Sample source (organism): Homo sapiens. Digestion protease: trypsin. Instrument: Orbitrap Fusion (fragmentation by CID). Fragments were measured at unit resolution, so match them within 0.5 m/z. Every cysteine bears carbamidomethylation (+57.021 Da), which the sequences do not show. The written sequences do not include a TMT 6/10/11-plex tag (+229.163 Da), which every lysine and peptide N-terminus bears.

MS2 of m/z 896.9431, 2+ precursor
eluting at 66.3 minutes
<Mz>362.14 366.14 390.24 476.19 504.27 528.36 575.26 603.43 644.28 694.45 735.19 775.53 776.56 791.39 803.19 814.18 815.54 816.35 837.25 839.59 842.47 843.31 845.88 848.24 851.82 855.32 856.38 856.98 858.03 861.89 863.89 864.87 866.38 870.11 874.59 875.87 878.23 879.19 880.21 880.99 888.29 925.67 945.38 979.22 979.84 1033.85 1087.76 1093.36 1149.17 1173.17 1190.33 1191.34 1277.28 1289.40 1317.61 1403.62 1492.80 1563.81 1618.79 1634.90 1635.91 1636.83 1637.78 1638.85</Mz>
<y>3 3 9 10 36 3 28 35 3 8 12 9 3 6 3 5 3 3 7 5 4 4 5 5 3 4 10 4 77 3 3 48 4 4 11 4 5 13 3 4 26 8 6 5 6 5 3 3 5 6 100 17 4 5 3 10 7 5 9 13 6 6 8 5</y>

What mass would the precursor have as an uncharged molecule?
1791.872 Da [(m/z − 1.00728) × 2].

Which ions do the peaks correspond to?
644.28,y5
791.39,y6 +F
1190.33,y10
1403.62,y12 +NV
390.24,b1 +C
504.27,b2 +N
603.43,b3 +V
945.38,b6 +PNM
1618.79,b12
362.14,a1
476.19,a2
575.26,a3
888.29,precursor-H2O 2+
1191.34,y10 isotope

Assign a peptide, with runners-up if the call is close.
  CNVPNMGFQNQVR | very high, 99%

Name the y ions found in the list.
y5, y6, y10 and y12.